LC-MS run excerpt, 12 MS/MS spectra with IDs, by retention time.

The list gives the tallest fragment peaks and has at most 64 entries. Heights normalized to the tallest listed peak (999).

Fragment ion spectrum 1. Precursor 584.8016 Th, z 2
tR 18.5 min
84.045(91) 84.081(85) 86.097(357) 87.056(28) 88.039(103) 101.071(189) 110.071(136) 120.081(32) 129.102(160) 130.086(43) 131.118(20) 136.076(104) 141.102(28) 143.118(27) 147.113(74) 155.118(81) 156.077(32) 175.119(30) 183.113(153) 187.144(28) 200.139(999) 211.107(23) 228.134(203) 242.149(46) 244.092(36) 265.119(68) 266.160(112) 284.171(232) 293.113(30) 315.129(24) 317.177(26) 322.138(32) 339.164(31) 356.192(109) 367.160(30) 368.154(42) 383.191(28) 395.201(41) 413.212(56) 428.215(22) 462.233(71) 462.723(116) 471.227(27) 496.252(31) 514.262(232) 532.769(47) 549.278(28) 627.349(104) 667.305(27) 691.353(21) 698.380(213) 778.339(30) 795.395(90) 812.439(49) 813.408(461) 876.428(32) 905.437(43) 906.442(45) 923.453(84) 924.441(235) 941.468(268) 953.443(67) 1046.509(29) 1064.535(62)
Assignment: NLQDAITEHK - 99%
Fragment assignments: Imm-E-H2O = 84.045; Imm-K-NH3 = 84.081; Imm-L/I = 86.097; a1 = 87.056; Imm-D = 88.039; Imm-Q = 101.071; Imm-H = 110.071; y1-H2O = 129.102; y1-NH3 = 130.086; y1 = 147.113; a2 = 200.139; b2-NH3 = 211.107; b2 = 228.134; int. LQ = 242.149; int. QD = 244.092; y2-H2O = 266.160; y2 = 284.171; int. QDA = 315.129; b3-NH3 = 339.164; b3 = 356.192; int. TEH = 368.154; y3-H2O = 395.201; y3 = 413.212; int. LQDA = 428.215; y8-H2O^2 = 462.233; y8-NH3^2 = 462.723; y4-H2O = 496.252; y4 = 514.262; y5 = 627.349; y6 = 698.380; y7-H2O = 795.395; y7 = 813.408; y8-H2O = 923.453; y8-NH3 = 924.441; y8 = 941.468

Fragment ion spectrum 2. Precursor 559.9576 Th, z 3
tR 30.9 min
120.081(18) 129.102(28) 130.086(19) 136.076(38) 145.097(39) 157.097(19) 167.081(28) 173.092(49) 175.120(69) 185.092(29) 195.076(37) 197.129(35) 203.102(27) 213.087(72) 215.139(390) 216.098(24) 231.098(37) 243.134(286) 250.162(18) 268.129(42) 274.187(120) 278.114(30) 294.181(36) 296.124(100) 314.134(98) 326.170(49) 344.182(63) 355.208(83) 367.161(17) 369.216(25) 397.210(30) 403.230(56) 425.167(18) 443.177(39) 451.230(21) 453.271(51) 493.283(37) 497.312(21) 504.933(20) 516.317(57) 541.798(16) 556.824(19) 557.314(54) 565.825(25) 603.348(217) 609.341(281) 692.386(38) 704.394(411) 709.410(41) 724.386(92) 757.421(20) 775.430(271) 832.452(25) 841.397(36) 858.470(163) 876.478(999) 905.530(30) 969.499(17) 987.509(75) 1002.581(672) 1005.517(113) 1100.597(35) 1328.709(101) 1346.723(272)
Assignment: [+42.0106]-STTESQPPVPPRPSR - 99%
Fragment assignments: y1 = 175.120; a2 = 203.102; b2-H2O = 213.087; b2 = 231.098; int. PPV = 294.181; b3-H2O = 314.134; y6^2 = 355.208; b4-H2O = 443.177; y8^2 = 453.271; y9-NH3^2 = 493.283; y10-H2O^2 = 556.824; y10-NH3^2 = 557.314; y10^2 = 565.825; y11^2 = 609.341; y6-NH3 = 692.386; y6 = 709.410; y13^2 = 724.386; y8 = 905.530; y9 = 1002.581; y12-H2O = 1328.709; y12 = 1346.723

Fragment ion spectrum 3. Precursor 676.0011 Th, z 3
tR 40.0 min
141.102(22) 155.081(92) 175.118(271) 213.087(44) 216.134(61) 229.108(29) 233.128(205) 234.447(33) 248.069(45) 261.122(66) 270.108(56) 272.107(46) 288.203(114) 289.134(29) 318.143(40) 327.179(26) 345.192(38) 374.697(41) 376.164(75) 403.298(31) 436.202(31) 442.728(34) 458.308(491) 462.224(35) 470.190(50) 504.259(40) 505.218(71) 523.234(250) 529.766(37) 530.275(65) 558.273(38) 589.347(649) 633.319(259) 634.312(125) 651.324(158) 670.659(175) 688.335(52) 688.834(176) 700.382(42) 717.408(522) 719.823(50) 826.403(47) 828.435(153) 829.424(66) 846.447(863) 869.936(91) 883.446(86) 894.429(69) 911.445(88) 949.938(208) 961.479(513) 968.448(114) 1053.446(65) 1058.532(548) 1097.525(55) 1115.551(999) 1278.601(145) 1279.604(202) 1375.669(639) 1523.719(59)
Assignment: KC[+57.0215]SKFPYGPDEQMGIIR - 99%
Fragment assignments: int. GP = 155.081; y1 = 175.118; int. PD = 213.087; int. SK = 216.134; int. PY-CO = 233.128; int. C[+57.0215]S = 248.069; int. PY = 261.122; int. GPD = 270.108; b2-NH3 = 272.107; y2 = 288.203; b2 = 289.134; int. PYG = 318.143; b6^2 = 374.697; b3 = 376.164; y4 = 458.308; int. PDEQ = 470.190; b4 = 504.259; int. C[+57.0215]SKF = 523.234; y9^2 = 529.766; y10^2 = 558.273; y5 = 589.347; b5-H2O = 633.319; b5-NH3 = 634.312; b5 = 651.324; y12^2 = 688.335; y6-NH3 = 700.382; y6 = 717.408; y7-H2O = 828.435; y7-NH3 = 829.424; y7 = 846.447; a7 = 883.446; b7-NH3 = 894.429; b7 = 911.445; y8 = 961.479; b8 = 968.448; y9 = 1058.532; y10-H2O = 1097.525; y10 = 1115.551; y11 = 1278.601; y11 isotope = 1279.604; y12 = 1375.669

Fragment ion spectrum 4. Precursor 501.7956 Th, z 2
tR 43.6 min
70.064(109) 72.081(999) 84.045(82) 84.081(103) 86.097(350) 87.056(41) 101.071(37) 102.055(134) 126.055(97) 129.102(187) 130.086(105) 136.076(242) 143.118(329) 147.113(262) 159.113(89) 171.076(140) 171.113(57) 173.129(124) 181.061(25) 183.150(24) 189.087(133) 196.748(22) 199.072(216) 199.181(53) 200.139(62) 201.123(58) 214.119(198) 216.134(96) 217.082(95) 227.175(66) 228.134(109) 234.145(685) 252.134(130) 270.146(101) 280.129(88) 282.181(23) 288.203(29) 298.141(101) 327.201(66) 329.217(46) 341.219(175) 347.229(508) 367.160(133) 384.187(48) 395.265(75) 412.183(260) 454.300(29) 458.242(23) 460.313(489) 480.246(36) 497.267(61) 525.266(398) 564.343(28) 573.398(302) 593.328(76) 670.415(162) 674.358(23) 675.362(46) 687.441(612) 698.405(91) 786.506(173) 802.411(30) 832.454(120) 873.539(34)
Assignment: ESVNLLLSK - 99%
Fragment assignments: Imm-V = 72.081; Imm-E-H2O = 84.045; Imm-K-NH3 = 84.081; Imm-L/I = 86.097; Imm-N = 87.056; a1 = 102.055; y1-H2O = 129.102; y1-NH3 = 130.086; y1 = 147.113; int. LS-CO = 173.129; a2 = 189.087; b2-H2O = 199.072; int. LL-CO = 199.181; int. NL-CO = 200.139; int. LS = 201.123; int. VN = 214.119; y2-H2O = 216.134; b2 = 217.082; int. LL = 227.175; int. NL = 228.134; y2 = 234.145; b3-H2O = 298.141; int. VNL = 327.201; y3-H2O = 329.217; int. NLL = 341.219; y3 = 347.229; b4-H2O = 412.183; int. NLLL = 454.300; y4 = 460.313; b5-H2O = 525.266; y5 = 573.398; y6-NH3 = 670.415; y6 = 687.441; y7 = 786.506; y8 = 873.539

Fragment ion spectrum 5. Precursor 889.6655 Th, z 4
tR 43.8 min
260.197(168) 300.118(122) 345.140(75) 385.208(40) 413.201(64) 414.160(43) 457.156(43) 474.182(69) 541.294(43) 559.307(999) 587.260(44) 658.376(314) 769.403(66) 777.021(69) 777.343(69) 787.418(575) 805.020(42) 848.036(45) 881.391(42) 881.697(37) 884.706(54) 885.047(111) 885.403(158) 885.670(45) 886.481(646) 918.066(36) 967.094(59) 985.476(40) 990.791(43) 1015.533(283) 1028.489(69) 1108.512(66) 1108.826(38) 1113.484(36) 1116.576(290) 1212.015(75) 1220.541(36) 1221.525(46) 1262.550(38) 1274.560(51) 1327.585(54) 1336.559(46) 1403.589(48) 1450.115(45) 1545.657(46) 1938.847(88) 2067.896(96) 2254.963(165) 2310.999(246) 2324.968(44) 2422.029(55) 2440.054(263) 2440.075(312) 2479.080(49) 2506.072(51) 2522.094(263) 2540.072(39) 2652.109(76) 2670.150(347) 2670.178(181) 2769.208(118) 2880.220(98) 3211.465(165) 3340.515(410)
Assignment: TNEEIIREC[+57.0215]EEAAKEHEGEGQTEVEVPSDLK - 99%
Fragment assignments: y2 = 260.197; int. PSD = 300.118; b3 = 345.140; y7-H2O^2 = 385.208; int. EVPS = 413.201; b4-NH3 = 457.156; b4 = 474.182; y5-H2O = 541.294; y5 = 559.307; b5 = 587.260; y6 = 658.376; y7-H2O = 769.403; y7 = 787.418; prec-NH3^4 = 885.403; y8 = 886.481; b8 = 985.476; y9 = 1015.533; y10 = 1116.576; b21-NH3^2 = 1212.015; b21^2 = 1220.541; b22-NH3^2 = 1262.550; b10 = 1274.560; b11 = 1403.589; b13 = 1545.657; b19 = 2254.963; b21-H2O = 2422.029; b21 = 2440.075; b23-H2O = 2652.109; b23 = 2670.150; b24 = 2769.208; b25-H2O = 2880.220; y28 = 3211.465; y29 = 3340.515

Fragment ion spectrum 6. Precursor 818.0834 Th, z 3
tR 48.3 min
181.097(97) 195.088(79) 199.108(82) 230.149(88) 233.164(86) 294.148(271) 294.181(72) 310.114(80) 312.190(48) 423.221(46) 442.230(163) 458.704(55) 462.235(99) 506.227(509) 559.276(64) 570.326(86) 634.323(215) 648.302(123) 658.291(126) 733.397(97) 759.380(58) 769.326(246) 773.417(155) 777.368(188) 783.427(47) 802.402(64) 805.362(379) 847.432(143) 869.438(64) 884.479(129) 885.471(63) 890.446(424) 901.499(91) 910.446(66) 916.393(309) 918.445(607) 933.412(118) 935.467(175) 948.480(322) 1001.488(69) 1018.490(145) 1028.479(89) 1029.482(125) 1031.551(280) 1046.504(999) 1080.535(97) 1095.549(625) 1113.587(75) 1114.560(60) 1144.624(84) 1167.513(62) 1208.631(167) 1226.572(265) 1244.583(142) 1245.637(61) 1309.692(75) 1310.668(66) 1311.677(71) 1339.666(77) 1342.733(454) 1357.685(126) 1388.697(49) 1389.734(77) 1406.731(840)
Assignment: HGDKGYFIQPTIFTNVKPDM[+15.9949]K - 99%
Fragment assignments: int. PT-H2O = 181.097; b2 = 195.088; int. PT = 199.108; y2-CH4SO = 230.149; y2 = 294.148; int. PTI-H2O = 294.181; b3 = 310.114; int. PTI = 312.190; y4-CH4SO = 442.230; int. FTNV = 462.235; y4 = 506.227; y5-CH4SO = 570.326; y5 = 634.323; b6 = 658.291; y6 = 733.397; y13-NH3^2 = 759.380; a7 = 777.368; b7 = 805.362; y7 = 847.432; y8-CH4SO = 884.479; a8 = 890.446; b8 = 918.445; y8 = 948.480; b9-NH3 = 1029.482; y9-CH4SO = 1031.551; b9 = 1046.504; y9 = 1095.549; y10 = 1208.631; b12-H2O = 1339.666; y12-CH4SO = 1342.733; b12 = 1357.685; y12 = 1406.731

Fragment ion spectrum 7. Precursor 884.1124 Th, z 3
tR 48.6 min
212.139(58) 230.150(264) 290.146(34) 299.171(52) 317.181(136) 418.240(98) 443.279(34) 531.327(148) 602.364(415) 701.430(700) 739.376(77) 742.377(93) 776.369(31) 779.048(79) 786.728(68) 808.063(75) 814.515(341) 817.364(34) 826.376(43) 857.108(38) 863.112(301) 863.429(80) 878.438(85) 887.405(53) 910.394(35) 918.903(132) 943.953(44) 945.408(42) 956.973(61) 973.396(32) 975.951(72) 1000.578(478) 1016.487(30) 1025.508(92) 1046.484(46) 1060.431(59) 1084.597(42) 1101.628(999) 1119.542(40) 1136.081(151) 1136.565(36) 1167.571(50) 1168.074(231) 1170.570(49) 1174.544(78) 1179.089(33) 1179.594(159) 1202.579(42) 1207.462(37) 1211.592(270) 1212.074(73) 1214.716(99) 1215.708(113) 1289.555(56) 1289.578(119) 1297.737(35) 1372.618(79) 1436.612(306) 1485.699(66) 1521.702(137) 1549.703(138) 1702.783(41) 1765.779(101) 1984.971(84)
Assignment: TKSPSTHGSYQDM[+15.9949]ITDAIVALKDR - 99%
Fragment assignments: b2-H2O = 212.139; b2 = 230.150; y2 = 290.146; b3-H2O = 299.171; b3 = 317.181; y3 = 418.240; y8^2 = 443.279; y4 = 531.327; y5 = 602.364; y6 = 701.430; b7 = 739.376; y7 = 814.515; b15-NH3^2 = 817.364; prec-NH3^3 = 878.438; b17-NH3^2 = 910.394; b17^2 = 918.903; y9 = 1000.578; b10 = 1046.484; y10-NH3 = 1084.597; y10 = 1101.628; y21^2 = 1167.571; b11 = 1174.544; y22-NH3^2 = 1202.579; y11 = 1214.716; b12 = 1289.578; b13-CH4SO = 1372.618; b13 = 1436.612; b14-CH4SO = 1485.699; a14 = 1521.702; b14 = 1549.703; b16 = 1765.779; b19-CH4SO = 1984.971

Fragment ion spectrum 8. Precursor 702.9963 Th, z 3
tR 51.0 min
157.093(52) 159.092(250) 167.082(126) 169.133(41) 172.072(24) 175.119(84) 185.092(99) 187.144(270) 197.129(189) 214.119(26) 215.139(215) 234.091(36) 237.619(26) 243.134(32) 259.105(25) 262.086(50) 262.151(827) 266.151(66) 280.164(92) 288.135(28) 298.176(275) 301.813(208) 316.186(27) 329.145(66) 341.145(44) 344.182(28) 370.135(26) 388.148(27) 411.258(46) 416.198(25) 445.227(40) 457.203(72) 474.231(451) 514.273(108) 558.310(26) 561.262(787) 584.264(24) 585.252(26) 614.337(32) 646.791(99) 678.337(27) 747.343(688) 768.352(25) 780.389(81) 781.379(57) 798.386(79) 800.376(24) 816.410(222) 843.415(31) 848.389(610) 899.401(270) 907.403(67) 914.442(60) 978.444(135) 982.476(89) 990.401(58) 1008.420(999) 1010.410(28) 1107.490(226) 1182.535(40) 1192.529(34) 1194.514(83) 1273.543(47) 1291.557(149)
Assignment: ITTIESGNPSVC[+57.0215]TWSPDSR - 99%
Fragment assignments: Imm-W = 159.092; int. PS-H2O = 167.082; int. GN = 172.072; y1 = 175.119; int. PS = 185.092; a2 = 187.144; b2-H2O = 197.129; b2 = 215.139; int. C[+57.0215]T-CO = 234.091; y4^2 = 237.619; int. IE = 243.134; int. SGN = 259.105; int. C[+57.0215]T = 262.086; y2 = 262.151; int. TW = 288.135; b3-H2O = 298.176; b3 = 316.186; int. TIE = 344.182; int. ESGN = 388.148; b4-H2O = 411.258; int. TTIE = 445.227; y4-NH3 = 457.203; y4 = 474.231; b5 = 558.310; y5 = 561.262; y6 = 747.343; b8 = 816.410; y7 = 848.389; b10-H2O = 982.476; y8-H2O = 990.401; y8 = 1008.420; y9 = 1107.490; y10 = 1194.514
Probable second peptide in the scan: VNDVANDWM[+15.9949]AVR (2+), giving b2 = 214.119; b3 = 329.145; y5 = 678.337; y7 = 907.403; y8 = 978.444

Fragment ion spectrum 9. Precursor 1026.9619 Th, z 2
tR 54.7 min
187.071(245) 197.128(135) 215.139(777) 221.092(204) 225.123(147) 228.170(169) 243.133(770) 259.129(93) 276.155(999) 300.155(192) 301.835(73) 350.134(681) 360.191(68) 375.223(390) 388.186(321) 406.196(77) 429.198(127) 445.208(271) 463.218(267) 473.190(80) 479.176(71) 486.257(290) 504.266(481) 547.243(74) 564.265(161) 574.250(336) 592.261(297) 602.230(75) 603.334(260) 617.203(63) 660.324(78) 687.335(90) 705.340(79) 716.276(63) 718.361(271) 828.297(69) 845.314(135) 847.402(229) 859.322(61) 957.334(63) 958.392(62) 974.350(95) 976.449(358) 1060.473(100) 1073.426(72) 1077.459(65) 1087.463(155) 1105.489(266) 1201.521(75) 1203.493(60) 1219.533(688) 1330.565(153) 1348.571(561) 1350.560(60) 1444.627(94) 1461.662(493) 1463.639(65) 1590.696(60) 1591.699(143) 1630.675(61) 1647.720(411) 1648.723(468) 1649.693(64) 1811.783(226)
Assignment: ELYGELENEEEDVEVKE - 99%
Fragment assignments: int. GE = 187.071; a2 = 215.139; int. YG = 221.092; b2-H2O = 225.123; int. VK = 228.170; b2 = 243.133; y2-NH3 = 259.129; y2 = 276.155; int. GEL = 300.155; int. YGE = 350.134; y3 = 375.223; b3-H2O = 388.186; b3 = 406.196; int. GELE = 429.198; b4-H2O = 445.208; b4 = 463.218; int. EEDV = 473.190; y4-H2O = 486.257; y4 = 504.266; a5 = 564.265; b5-H2O = 574.250; b5 = 592.261; y5 = 603.334; b6-H2O = 687.335; b6 = 705.340; y6 = 718.361; y7 = 847.402; y8 = 976.449; y9 = 1105.489; y10-H2O = 1201.521; y10 = 1219.533; y11-H2O = 1330.565; y11 = 1348.571; y12-NH3 = 1444.627; y12 = 1461.662; y13 = 1590.696; y14 = 1647.720; y14 isotope = 1648.723

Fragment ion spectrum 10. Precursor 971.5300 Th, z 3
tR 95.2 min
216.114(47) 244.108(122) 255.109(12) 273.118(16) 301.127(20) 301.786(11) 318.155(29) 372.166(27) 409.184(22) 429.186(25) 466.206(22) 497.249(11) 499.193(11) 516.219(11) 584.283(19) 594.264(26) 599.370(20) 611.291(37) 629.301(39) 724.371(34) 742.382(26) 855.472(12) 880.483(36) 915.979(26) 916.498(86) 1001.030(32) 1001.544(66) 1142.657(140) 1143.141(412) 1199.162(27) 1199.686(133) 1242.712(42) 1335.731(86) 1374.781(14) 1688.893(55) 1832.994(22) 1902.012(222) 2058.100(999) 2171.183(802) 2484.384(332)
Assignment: GWGQSIIIGVAAAGQEISTRPFQLVTGR - 90%
Fragment assignments: a2 = 216.114; b2 = 244.108; int. GQS-H2O = 255.109; int. GQS = 273.118; b3 = 301.127; int. WGQ = 372.166; b4 = 429.186; b5-NH3 = 499.193; b5 = 516.219; b6-H2O = 611.291; b6 = 629.301; b7-H2O = 724.371; b7 = 742.382; b8 = 855.472; y16^2 = 880.483; y17^2 = 915.979; y19^2 = 1001.030; y22^2 = 1142.657; y23^2 = 1199.162; y24^2 = 1242.712; y12 = 1374.781; y15 = 1688.893; y18 = 1902.012; y20 = 2058.100; y21 = 2171.183; y24 = 2484.384

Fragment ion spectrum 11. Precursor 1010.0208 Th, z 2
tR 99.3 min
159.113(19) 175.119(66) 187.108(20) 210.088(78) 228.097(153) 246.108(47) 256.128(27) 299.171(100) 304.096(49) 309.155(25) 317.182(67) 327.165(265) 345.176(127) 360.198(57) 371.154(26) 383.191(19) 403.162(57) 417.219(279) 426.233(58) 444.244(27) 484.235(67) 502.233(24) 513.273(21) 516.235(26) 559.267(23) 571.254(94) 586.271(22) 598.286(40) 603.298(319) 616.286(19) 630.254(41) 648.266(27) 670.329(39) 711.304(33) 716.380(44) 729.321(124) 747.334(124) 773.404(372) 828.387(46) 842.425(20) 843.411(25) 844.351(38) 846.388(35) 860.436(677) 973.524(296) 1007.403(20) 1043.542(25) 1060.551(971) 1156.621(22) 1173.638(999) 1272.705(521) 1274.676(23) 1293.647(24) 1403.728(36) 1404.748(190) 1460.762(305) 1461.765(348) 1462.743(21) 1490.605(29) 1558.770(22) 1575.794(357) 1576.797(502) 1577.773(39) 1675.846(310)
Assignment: ASSVVDGMVLSLSGLWGGQR - 99%
Fragment assignments: int. SV-CO = 159.113; y1 = 175.119; int. SV = 187.108; b3-H2O = 228.097; b3 = 246.108; int. DGM = 304.096; a4 = 317.182; b4-H2O = 327.165; b4 = 345.176; y3 = 360.198; int. VDGM = 403.162; y4 = 417.219; b5-H2O = 426.233; b5 = 444.244; b6 = 559.267; y5-NH3 = 586.271; b7-H2O = 598.286; y5 = 603.298; b7 = 616.286; y6 = 716.380; b8-H2O = 729.321; b8 = 747.334; y7 = 773.404; b9-H2O = 828.387; y8-H2O = 842.425; y8-NH3 = 843.411; y8 = 860.436; y9 = 973.524; y10 = 1060.551; y11-NH3 = 1156.621; y11 = 1173.638; y12 = 1272.705; y13 = 1403.728; y14 = 1460.762; y14 isotope = 1461.765; y15-NH3 = 1558.770; y15 = 1575.794; y15 isotope = 1576.797

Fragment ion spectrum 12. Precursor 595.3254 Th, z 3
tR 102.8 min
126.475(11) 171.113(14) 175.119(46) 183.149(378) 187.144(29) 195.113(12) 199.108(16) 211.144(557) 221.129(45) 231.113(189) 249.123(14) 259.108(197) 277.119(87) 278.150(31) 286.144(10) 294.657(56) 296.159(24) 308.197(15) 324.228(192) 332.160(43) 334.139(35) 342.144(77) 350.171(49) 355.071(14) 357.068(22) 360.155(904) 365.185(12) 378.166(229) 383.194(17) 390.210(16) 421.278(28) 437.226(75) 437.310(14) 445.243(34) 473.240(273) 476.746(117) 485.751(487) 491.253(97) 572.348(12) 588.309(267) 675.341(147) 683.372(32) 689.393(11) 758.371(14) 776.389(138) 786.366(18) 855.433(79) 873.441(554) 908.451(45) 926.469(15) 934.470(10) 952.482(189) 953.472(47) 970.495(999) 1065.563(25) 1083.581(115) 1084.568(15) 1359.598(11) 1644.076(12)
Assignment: [+42.0106]-SFTLPILPPTSPTSQR - 99%
Fragment assignments: int. PT-CO = 171.113; y1 = 175.119; int. LP-CO = 183.149; int. PP = 195.113; int. PT = 199.108; int. LP = 211.144; a2 = 249.123; b2-H2O = 259.108; b2 = 277.119; int. PPT-H2O = 278.150; y5-NH3^2 = 286.144; y5^2 = 294.657; int. PPT = 296.159; int. LPP = 308.197; int. LPI = 324.228; a3 = 350.171; b3-H2O = 360.155; b3 = 378.166; int. PPTS = 383.194; y3 = 390.210; int. PILP = 421.278; y8^2 = 437.226; int. LPIL = 437.310; b4-H2O = 473.240; y9-H2O^2 = 476.746; y9^2 = 485.751; b4 = 491.253; b5 = 588.309; y6 = 675.341; b6-H2O = 683.372; y7 = 776.389; y8-H2O = 855.433; y8 = 873.441; y9-H2O = 952.482; y9-NH3 = 953.472; y9 = 970.495; y10-H2O = 1065.563; y10 = 1083.581

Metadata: organism=Sordaria macrospora. The protein sample was treated with trypsin for digestion.